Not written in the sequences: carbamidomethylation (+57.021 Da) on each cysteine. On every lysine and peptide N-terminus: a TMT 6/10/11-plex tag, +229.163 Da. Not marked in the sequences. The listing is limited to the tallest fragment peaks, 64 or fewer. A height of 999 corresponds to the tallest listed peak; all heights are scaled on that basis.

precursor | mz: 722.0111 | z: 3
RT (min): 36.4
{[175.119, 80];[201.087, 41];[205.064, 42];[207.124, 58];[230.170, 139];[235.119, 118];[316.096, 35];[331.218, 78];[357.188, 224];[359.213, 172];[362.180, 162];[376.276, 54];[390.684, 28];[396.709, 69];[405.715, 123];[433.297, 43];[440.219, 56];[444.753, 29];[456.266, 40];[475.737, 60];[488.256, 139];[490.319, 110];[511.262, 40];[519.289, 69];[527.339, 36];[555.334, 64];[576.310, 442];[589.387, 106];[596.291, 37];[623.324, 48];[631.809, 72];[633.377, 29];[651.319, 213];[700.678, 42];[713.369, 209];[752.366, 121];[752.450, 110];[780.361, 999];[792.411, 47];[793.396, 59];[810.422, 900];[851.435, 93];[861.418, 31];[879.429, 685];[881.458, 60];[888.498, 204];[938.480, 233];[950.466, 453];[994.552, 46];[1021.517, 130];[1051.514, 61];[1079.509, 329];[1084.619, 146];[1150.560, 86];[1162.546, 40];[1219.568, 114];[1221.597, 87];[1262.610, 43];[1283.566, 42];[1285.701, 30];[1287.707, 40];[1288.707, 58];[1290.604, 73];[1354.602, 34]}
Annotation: b4 (780.361), y8 (810.422), b5 (879.429), b6 (950.466), y6 (576.310), b7 (1079.509), y10 (938.480), y7^2 (357.188), b3 (651.319), y7 (713.369), b1 (359.213), b2 (488.256), intact tag (230.170), y11-64 (1021.517), y8^2 (405.715), a4 (752.366), int PH (235.119), b9-64 (1219.568), a5 (851.435), y13-64 (1221.597), y12-64 (1150.560), y1 (175.119), a1 (331.218), b10-64 (1290.604), y8-18^2 (396.709), y5 (519.289), a7 (1051.514), y9 (881.458), y8-17 (793.396), int PH-28 (207.124), a3 (623.324), y8-18 (792.411), b9 (1283.566), int M[Oxidation]G (205.064), parent-64^3 (700.678), int AE (201.087), b8-64 (1162.546), b10 (1354.602), b5-18 (861.418)
Plausible peptides:
1) EEYEVAEM[Oxidation]GAPHGSASVR 99%
Chemical formula: C88[13C]4H143N24[15N]O33S; Calculated monoisotopic mass: 2163.0105 Da; Precursor mass error: +0.4 ppm; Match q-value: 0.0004; Neutral mass: 2163.011 Da; Order not shown by the fragments: S14-V17
Further peaks fit a co-eluting peptide: EPVPSAAEGK, charge 2, m/z 721.92; its peaks: y1 (376.276), y2 (433.297), b2 (456.266), b3 (555.334), y4 (633.377), y7 (888.498), y9 (1084.619)

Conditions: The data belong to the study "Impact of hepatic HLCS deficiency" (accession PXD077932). The origin of the sample is Mus musculus. Sample details: run type: fraction series; material: liver; genotype: Hlcs floxed; time: 24 h fasted; tmt mix: eGFP-injected control and iCre-injected Hlcs liver knockout; fraction: 19. Proteolysis was carried out with trypsin. The peptide ions were fragmented by HCD; the mass spectrometer was Orbitrap Fusion Lumos.